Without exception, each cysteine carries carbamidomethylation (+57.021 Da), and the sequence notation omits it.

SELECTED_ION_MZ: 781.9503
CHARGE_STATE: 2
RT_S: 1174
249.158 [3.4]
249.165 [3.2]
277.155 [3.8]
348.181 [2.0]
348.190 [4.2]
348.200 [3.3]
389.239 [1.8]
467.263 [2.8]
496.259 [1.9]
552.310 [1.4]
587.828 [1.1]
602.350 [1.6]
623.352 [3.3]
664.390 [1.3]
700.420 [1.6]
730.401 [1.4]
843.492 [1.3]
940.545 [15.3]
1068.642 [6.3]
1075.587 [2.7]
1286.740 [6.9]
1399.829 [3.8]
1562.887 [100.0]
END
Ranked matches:
* YLAFKPIQNVLEK, 0.99
Calculated monoisotopic mass: 1561.8868 Da; Error: -0.5 ppm; Bonds covered: 10 of 12; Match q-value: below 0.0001; Source protein: ATP synthase subunit b (atpF, B2UNX8); Protein positions: 40-52; Organism: Akkermansia muciniphila
Labelled peaks: 389.239 = y3 | 602.350 = y5 | 730.401 = y6 | 843.492 = y7 | 940.545 = y8 | 1068.642 = y9 | 1286.740 = y11 | 1399.829 = y12 | 700.420 = y12(2+) | 277.155 = b2 | 348.190 = b3 | 623.352 = b5 | 1075.587 = b9 | 587.828 = b10(2+) | 249.158 = a2 | 1562.887 = precursor | 552.310 = internal PIQNV

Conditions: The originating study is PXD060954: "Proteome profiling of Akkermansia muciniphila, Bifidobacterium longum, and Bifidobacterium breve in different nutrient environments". Sample species: Akkermansia muciniphila ATCC BAA-835. Recorded for this sample: strain: ATCC BAA-835; treatment: monoculture; medium: BHI base medium; material: cell pellet; time: 24 h. Protease: trypsin. Instrument: timsTOF Pro.